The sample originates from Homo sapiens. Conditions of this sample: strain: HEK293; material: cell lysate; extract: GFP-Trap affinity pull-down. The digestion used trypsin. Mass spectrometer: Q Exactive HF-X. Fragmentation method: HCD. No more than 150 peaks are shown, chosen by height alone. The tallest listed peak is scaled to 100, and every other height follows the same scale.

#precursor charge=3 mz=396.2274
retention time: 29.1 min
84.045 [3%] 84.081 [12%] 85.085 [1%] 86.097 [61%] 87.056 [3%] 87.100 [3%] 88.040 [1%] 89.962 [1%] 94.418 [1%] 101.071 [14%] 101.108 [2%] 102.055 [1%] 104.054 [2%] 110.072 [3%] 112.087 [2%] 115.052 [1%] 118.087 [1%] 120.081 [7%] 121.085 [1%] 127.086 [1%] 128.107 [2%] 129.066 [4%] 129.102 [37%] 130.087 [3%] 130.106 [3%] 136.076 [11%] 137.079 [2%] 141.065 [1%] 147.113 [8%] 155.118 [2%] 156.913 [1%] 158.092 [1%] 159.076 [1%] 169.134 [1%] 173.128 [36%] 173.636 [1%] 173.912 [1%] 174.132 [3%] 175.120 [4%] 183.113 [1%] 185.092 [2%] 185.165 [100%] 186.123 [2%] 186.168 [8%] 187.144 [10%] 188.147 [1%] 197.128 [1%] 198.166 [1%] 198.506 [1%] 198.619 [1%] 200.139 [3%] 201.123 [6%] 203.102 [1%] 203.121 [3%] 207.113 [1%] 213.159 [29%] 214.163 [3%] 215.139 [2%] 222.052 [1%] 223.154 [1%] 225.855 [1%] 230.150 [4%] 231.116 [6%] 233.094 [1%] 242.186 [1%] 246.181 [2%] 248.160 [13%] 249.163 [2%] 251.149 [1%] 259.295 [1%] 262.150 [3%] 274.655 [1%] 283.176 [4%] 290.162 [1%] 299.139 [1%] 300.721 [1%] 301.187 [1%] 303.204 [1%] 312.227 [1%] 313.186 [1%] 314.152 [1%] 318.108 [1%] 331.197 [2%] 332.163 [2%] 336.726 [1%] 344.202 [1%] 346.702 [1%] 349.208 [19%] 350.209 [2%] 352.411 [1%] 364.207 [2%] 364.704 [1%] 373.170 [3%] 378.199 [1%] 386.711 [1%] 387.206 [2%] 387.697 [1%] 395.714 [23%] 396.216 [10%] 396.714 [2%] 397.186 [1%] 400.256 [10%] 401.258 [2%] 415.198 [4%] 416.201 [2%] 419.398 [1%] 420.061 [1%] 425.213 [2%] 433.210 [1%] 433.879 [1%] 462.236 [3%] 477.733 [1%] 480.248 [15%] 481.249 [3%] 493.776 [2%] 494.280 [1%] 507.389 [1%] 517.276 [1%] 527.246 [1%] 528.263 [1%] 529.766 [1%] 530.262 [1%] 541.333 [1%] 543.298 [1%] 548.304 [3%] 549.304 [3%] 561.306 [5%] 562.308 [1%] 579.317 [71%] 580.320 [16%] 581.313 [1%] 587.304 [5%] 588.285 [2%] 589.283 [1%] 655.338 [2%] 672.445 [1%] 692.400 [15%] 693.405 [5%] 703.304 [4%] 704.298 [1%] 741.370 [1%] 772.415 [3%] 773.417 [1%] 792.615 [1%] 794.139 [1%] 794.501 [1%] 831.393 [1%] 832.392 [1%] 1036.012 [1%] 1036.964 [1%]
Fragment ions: y(1) = 118.087 | y(2) = 246.181 | y(3) = 303.204 | y(4) = 400.256 | y(7) = 772.415 | y(7) 2+ = 386.711 | y(9) 2+ = 493.776 | b(2) = 201.123 | y(6)-NH3 2+ = 314.152 | y(7)-NH3 2+ = 378.199 | b(2)-H2O = 183.113 | b(9)-H2O 2+ = 462.236 | a(2) = 173.128 | int PGK = 283.176 | int KED = 373.170 | immonium E-H2O = 84.045 | immonium K-NH3 = 84.081 | immonium L/I = 86.097 | immonium D = 88.040 | immonium K = 101.108 | immonium E = 102.055 | immonium K-NH3 13C = 85.085 | immonium L/I 13C = 87.100 | a(2) 13C = 174.132 | y(4) 13C = 401.258 | y(9) 2+ 13C = 494.280 | y(7) 13C = 773.417
Leading candidate: TVTLKEDPGKV (confidence 98%)
PTMs: none
Molecular formula: C52H91N13O18
Precursor mass error: -0.1 ppm
Matched intensity: 22%
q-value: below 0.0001
Neutral mass: 1185.660 Da
Likely also present: VIVMTTK, charge 2, m/z 396.24; its peaks: y(1) = 147.113 | b(2) = 213.159 | y(2) = 248.160 | b(3) = 312.227 | y(3) = 349.208 | y(4) = 480.248 | y(5) = 579.317 | y(6) = 692.400